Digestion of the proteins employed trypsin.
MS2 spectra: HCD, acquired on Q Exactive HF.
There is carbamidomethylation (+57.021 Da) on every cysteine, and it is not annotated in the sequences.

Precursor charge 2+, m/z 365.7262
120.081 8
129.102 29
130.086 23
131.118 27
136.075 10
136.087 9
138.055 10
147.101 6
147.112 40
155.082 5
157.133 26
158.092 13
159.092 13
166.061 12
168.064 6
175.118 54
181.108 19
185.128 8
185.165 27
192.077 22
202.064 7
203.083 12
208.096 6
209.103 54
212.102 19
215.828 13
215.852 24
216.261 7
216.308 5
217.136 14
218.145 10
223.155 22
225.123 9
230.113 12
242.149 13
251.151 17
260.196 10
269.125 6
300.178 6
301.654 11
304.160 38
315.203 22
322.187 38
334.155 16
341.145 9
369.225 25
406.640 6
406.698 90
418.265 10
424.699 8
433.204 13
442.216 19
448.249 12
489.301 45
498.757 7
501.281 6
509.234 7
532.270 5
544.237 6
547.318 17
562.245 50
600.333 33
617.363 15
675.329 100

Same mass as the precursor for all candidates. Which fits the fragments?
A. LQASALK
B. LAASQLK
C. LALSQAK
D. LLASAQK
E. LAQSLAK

LQASALK, candidate A. Matched b and y ion counts: 6 for A, 4 for B, 3 for C, 2 for D and 4 for E.

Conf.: 0.99
Peak labels:
489.301: y5
147.112: y1
600.333: y6-NH3
129.102: y1-H2O
130.086: y1-NH3
617.363: y6
242.149: b2
260.196: y2
418.265: y4
225.123: b2-NH3
300.178: y6-H2O 2+